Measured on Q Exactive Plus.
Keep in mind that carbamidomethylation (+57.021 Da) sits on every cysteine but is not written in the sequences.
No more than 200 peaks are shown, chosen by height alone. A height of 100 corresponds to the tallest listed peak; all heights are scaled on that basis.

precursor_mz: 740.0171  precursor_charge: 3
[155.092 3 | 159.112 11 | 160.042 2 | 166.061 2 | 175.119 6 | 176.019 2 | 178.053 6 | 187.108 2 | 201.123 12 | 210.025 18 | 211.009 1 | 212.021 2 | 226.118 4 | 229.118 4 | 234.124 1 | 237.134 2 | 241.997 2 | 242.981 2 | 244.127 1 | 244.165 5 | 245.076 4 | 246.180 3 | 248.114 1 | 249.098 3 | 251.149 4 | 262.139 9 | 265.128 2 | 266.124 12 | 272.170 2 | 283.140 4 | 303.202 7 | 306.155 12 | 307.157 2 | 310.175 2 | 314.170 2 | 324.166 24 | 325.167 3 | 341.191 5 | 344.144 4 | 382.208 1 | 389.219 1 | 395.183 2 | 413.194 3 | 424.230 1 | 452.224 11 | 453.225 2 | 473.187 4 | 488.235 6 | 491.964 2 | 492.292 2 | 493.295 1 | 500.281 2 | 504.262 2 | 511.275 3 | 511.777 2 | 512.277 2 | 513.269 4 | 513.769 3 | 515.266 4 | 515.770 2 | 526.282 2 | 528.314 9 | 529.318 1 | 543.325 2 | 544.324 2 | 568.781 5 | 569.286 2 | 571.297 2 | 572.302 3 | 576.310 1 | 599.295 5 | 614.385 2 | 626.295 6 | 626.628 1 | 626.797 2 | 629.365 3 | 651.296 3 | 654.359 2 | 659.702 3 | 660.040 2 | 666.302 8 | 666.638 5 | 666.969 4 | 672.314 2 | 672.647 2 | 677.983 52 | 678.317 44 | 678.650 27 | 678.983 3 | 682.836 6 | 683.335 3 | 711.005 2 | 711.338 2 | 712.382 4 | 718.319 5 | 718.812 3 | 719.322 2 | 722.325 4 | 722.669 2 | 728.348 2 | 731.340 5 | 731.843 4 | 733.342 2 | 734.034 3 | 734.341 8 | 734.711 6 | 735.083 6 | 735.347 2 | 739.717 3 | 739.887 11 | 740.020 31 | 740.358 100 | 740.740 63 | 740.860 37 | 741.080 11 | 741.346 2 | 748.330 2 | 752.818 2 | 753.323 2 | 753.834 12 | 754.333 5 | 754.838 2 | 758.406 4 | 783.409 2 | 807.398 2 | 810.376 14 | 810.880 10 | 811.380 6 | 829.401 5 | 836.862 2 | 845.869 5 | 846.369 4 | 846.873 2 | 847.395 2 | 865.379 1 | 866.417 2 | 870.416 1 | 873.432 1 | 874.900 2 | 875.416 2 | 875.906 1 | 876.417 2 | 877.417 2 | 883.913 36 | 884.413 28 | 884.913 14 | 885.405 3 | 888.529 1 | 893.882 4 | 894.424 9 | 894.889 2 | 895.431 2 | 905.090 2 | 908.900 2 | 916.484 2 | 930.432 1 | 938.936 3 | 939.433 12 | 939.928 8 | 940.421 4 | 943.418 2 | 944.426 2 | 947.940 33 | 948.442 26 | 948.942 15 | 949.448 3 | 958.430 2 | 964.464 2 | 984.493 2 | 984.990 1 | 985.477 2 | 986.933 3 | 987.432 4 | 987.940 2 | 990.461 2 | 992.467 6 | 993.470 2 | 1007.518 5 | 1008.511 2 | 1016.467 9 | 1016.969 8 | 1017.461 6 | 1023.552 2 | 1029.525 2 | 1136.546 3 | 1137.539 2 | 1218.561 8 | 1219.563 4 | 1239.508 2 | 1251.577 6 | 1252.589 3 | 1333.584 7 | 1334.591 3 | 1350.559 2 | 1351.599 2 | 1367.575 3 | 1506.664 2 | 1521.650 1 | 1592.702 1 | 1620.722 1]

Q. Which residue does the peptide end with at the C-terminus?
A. Lysine, i.e. K.

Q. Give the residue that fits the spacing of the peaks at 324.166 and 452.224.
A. gap=128.058; residue=glutamine (Q); residue mass=128.059

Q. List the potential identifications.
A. {"SVHQFLAMCDRDETPQGVK": "99%"}

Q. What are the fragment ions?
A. 159.112 a2+ | 187.108 b2+ | 226.118 internal-PQ | 237.134 internal-VH | 245.076 internal-DE | 246.180 y2+ | 266.124 internal-HQ | 283.140 internal-PQG | 303.202 y3+ | 306.155 b3-H2O+ | 307.157 b3-H2O+ M+1 | 324.166 b3+ | 325.167 b3+ M+1 | 382.208 internal-PQGV | 389.219 internal-QFL | 413.194 internal-HQF | 424.230 a4+ | 452.224 b4+ | 453.225 b4+ M+1 | 515.266 y9++ | 515.770 y9++ M+1 | 526.282 internal-HQFL | 528.314 y5+ | 529.318 y5+ M+1 | 571.297 a5+ | 599.295 b5+ | 629.365 y6+ | 677.983 y17+++ | 678.317 y17+++ M+1 | 678.650 y17+++ M+2 | 678.983 y17+++ M+3 | 711.005 y18+++ | 711.338 y18+++ M+1 | 712.382 b6+ | 718.319 y12++ | 718.812 y12++ M+1 | 719.322 y12++ M+2 | 734.341 parent-NH3+++ | 740.020 parent+++ | 753.834 y13++ | 754.333 y13++ M+1 | 754.838 y13++ M+2 | 758.406 y7+ | 783.409 b7+ | 810.376 y14++ | 810.880 y14++ M+1 | 811.380 y14++ M+2 | 836.862 b14-H2O++ | 845.869 b14++ | 846.369 b14++ M+1 | 846.873 b14++ M+2 | 873.432 y8+ | 874.900 y15-H2O++ | 883.913 y15++ | 884.413 y15++ M+1 | 884.913 y15++ M+2 | 885.405 y15++ M+3 | 938.936 y16-H2O++ | 939.433 y16-NH3++ | 939.928 y16-NH3++ M+1 | 940.421 y16-NH3++ M+2 | 947.940 y16++ | 948.442 y16++ M+1 | 948.942 y16++ M+2 | 949.448 y16++ M+3 | 958.430 b16++ | 986.933 b17++ | 987.432 b17++ M+1 | 987.940 b17++ M+2 | 1016.467 y17++ | 1016.969 y17++ M+1 | 1017.461 y17++ M+2 | 1029.525 y9+ | 1506.664 y13+